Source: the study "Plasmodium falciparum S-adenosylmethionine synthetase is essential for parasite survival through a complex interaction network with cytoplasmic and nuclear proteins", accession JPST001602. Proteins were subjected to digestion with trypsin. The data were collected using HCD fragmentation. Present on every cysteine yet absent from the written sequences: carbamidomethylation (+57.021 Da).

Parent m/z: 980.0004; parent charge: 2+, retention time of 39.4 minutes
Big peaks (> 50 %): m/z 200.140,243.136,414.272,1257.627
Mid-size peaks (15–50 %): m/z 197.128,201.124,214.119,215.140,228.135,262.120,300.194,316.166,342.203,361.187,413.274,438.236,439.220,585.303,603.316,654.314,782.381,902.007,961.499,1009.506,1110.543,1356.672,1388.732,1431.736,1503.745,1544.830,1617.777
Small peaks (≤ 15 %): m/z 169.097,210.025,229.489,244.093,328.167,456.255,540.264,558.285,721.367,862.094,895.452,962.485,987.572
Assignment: ELVNFVFTNIQNTYEK (prob. 99%)
Modified residues: none | Chemical formula: C90H135N21O28 | Precursor error: +3.9 ppm | Matched intensity: 63% | Bond coverage: 12 of 15 | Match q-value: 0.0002 | Measured neutral mass: 1957.986 Da | Order not fixed by the main ion series: E1-L2, Y14-K16
Peaks accounted for: 200.140 int. NI-CO, 214.119 int. VN, 215.140 a2, 228.135 int. NI, 243.136 b2, 262.120 int. NF, 342.203 b3, 361.187 int. VNF, 438.236 b4-H2O, 439.220 y3, 540.264 y4, 585.303 b5-H2O, 603.316 b5, 654.314 y5, 782.381 y6, 895.452 y7, 1009.506 y8, 1110.543 y9, 1257.627 y10, 1356.672 y11, 1503.745 y12, 1617.777 y13